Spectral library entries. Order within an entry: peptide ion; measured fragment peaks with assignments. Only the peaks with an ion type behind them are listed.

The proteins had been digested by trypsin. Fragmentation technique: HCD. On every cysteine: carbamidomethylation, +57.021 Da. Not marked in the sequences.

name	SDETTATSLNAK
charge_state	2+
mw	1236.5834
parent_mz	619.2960
Peak m/z|RA|ion
102.056|42|imm(E)
129.102|78|y1-H2O
130.087|20|y1-NH3
147.113|74|y1
175.072|27|a2
201.124|15|y2-NH3
203.066|100|b2
218.151|15|y2
314.100|15|b3-H2O
332.111|28|b3
332.196|21|y3
516.202|17|b5-H2O
532.313|23|y5
633.356|71|y6
704.393|76|y7
805.440|82|y8
906.485|66|y9
Estimated confidence: 99%

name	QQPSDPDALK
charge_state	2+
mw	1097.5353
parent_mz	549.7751
Peak m/z|RA|ion
101.071|42|a1
129.103|41|y1-H2O
130.086|30|y1-NH3
147.113|58|y1
239.115|39|b2-H2O
240.098|30|b2-NH3
257.124|19|b2
260.200|13|y2
284.127|12|internal-PDA
331.237|16|y3
421.717|36|y8 2+
540.768|31|p-H2O 2+
543.314|83|y5
658.348|12|y6
745.374|18|y7
842.426|100|y8
Estimated confidence: 99%